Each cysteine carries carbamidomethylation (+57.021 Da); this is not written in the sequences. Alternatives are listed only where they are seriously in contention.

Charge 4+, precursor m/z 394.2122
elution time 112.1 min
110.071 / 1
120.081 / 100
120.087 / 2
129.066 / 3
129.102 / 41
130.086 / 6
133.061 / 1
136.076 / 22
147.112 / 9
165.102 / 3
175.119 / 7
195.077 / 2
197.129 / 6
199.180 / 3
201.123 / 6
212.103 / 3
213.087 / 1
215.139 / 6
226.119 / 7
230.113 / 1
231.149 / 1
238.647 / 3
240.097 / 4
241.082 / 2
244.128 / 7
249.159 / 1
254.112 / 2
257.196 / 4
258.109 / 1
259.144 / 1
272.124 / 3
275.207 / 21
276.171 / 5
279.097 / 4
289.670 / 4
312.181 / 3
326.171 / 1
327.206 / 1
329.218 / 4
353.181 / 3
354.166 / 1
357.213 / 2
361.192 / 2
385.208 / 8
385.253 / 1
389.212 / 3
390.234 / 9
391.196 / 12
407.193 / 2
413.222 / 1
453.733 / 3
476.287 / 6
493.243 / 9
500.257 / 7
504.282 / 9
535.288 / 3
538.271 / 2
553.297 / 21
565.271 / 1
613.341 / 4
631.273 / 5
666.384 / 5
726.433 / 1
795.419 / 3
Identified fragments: 147.112 y1+ +K; 275.207 y2+ +K; 390.234 y3+ +D; 553.297 y4+ +Y; 666.384 y5+ +I; 795.419 y6+ +E; 276.171 b2+ +FK; 391.196 b3+ +D; 504.282 b4+ +I; 129.102 y1-H2O+; 130.086 y1-NH3+; 257.196 y2-H2O+; 535.288 y4-H2O+; 389.212 y6-H2O++; 453.733 y7-NH3++; 259.144 b2-NH3+; 244.128 b4-NH3++; 476.287 a4+; 230.113 internal QE-CO; 240.097 internal QE-H2O; 258.109 internal QE; 279.097 internal YD; 357.213 internal KDI; 407.193 internal YDK; 120.081 imm(F); 136.076 imm(Y)
Proposed sequence: FKDIFQEIYDKK
ID confidence: 99%
Lower-ranked matches: none
Modifications: none
Intensity explained: 71%
Protein match: Isocitrate dehydrogenase [NADP] cytoplasmic (Idh1, O88844)
Protein positions: 223-234
Organism: Mus musculus

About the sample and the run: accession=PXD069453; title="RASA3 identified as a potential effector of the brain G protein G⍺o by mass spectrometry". Sample species: Mus musculus. Sample conditions: material: whole brain lysate immunoprecipitate; treatment: anti-Gαo IP, GDP; dose: 100 µM nucleotide; extract: gel plug in-gel tryptic digest. Enzyme used for proteolysis: trypsin. Acquisition: HCD on Q Exactive Plus.